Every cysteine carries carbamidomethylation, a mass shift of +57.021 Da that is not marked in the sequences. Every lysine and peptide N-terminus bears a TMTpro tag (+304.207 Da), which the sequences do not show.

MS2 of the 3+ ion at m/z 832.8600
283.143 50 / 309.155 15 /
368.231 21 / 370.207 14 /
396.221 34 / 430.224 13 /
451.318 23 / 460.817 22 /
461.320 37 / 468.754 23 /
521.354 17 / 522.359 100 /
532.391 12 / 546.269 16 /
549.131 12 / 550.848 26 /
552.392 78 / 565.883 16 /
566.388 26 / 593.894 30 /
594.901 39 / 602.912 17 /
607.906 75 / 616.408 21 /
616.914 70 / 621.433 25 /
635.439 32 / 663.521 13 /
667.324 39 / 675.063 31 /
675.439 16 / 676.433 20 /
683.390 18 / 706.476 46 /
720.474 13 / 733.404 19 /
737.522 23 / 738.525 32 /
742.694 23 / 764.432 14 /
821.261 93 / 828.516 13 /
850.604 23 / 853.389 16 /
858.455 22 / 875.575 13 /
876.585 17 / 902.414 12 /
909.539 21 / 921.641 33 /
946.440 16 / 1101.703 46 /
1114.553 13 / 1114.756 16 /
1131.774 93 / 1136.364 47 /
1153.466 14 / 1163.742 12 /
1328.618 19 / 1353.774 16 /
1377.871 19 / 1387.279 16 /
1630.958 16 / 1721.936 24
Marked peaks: y2 at 522.359, b5 at 1131.774, b6-18^2 at 607.906, b6^2 at 616.914, internal-PQG at 283.143, y8 at 1101.703, y4 at 706.476, b3^2 at 461.320, internal-PQGL at 396.221, b3 at 921.641, y3 at 635.439, b5^2 at 566.388, b1 at 737.522, y1 at 451.318, b2 at 850.604, b7-18 at 1377.871, y6 at 876.585, b5-17 at 1114.756, internal-QGLA at 370.207
Candidate sequences:
- KLAPITYPQGLALAK | 99%
PTMs: only the fixed ones
Molecular formula: C99[13C]21H201N21[15N]6O28
Error: -3.2 ppm
Share of listed intensity explained: 43%

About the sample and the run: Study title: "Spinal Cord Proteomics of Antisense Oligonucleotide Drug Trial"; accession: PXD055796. Species sampled: Homo sapiens. Conditions of this sample: run type: fraction series; material: spinal cord tissue; extract: high-pH reversed-phase peptide fraction; fraction: 56. Digestion was done with trypsin. Recorded with HCD fragmentation (instrument: Orbitrap Astral).